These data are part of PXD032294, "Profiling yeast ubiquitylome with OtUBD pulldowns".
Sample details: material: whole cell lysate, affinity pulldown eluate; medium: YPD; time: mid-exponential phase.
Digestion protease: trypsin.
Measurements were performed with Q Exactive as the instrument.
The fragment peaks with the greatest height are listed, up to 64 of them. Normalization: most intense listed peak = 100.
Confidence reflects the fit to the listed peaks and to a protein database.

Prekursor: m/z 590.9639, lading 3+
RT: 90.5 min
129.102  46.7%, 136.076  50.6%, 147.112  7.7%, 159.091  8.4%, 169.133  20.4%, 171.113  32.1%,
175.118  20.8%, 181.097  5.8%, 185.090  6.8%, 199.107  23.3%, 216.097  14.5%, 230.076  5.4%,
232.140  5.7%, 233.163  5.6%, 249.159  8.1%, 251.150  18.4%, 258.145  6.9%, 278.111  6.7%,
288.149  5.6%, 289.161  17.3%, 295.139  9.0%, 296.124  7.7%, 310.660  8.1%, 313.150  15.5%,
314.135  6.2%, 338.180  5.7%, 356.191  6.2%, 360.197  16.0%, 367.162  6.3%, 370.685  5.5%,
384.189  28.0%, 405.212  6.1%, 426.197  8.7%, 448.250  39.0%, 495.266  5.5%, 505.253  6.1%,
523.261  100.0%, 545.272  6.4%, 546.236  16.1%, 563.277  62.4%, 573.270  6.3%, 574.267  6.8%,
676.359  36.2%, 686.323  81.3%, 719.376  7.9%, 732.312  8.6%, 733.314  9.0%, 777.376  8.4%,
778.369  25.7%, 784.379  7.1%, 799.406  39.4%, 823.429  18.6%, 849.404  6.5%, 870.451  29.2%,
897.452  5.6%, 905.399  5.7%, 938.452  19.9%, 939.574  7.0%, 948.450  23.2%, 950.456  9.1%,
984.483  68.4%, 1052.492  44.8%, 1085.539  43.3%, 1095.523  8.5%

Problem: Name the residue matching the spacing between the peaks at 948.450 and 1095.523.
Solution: A residue mass of 147.068, that of phenylalanine (F), matches the observed gap of 147.073.

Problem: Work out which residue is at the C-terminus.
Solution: R, arginine.

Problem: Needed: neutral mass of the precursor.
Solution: M = (m/z − 1.00728) × 3 = 1769.870 Da.

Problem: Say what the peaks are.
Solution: 175.12 y1 | 448.25 y4 | 563.28 y5 | 676.36 y6 | 823.43 y7 | 938.45 y8 | 1052.49 y9 | 251.15 b2 | 338.18 b3 | 523.26 b5 | 310.66 b6 2+ | 719.38 b7 | 360.20 b7 2+ | 948.45 b9 | 1095.52 b10 | 545.27 y5-H2O | 505.25 b5-H2O | 495.27 a5 | 426.20 int PVND

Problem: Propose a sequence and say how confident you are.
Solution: IHSGQPVNDFIDTATR 99%

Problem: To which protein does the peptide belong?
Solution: Small ribosomal subunit protein uS3 (RPS3, P05750), residues 158 to 173.

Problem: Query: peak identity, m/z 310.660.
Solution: Identity of m/z 310.660: b6 2+ - the first 6 residues (IHSGQP), charge 2+.

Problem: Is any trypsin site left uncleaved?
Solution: It has none.

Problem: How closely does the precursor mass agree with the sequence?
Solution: m/z (calc) = 590.9638; error = +0.1 ppm.